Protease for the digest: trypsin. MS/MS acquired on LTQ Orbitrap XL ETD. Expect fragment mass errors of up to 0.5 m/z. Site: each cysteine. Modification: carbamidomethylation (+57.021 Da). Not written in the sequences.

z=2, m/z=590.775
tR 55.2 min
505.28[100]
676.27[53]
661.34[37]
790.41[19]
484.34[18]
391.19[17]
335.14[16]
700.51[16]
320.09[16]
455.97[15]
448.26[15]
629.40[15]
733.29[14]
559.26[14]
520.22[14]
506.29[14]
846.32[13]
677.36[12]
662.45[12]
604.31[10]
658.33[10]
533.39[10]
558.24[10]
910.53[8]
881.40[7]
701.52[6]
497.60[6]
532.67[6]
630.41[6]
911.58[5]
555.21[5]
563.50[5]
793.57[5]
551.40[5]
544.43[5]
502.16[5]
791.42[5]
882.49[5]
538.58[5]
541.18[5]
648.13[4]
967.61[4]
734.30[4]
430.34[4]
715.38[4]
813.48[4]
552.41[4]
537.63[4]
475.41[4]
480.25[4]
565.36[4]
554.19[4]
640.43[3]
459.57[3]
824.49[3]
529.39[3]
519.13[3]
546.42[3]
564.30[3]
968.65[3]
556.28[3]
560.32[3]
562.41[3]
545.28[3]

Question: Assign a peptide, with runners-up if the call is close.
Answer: (+27.99)-SFGAEGVGLCR, highly likely

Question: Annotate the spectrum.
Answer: y2 at 335.14; y3 at 448.26; y4 at 505.28; y5 at 604.31; y6 at 661.34; y7 at 790.41; y10^2+ at 533.39; b3 at 320.09; b4 at 391.19; b5 at 520.22; b7 at 676.27; b8 at 733.29; b9 at 846.32; b5-18 at 502.16; b6-18 at 559.26; b7-18 at 658.33; b8-18 at 715.38; y4 isotope at 506.29; b6-18 isotope at 560.32; y6 isotope at 662.45; b7 isotope at 677.36; b8 isotope at 734.30; y7 isotope at 791.42

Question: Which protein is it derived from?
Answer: pyruvate, phosphate dikinase (TCDM_00696, V5BBD4), residues 577 to 587.

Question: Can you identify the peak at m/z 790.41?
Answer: That's y7 at m/z 790.41, in other words the last 7 residues (EGVGLCR), charge 1+.